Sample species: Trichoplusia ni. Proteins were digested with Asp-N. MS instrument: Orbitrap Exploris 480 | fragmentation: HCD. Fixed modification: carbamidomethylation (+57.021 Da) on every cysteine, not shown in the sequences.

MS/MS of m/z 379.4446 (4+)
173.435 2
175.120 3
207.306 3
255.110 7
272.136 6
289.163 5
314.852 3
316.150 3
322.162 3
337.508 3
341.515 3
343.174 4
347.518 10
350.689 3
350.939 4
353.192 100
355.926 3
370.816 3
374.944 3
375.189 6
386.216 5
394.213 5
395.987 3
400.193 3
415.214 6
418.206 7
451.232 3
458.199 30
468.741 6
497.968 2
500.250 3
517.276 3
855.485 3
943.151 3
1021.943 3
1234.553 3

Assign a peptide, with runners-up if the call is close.
DRADNRNRVENR
Est. probability: 0.99

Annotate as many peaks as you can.
y1	175.120
b2-NH3	255.110
b2	272.136
y2	289.163
b3	343.174
y11^4	350.689
y11^4+i	350.939
y8^3	353.192
p-H2O^4	374.944
p-NH3^4	375.189
y6^2	394.213
y3-H2O	400.193
y10^3	415.214
y3	418.206
b4	458.199
y4-NH3	500.250
y4	517.276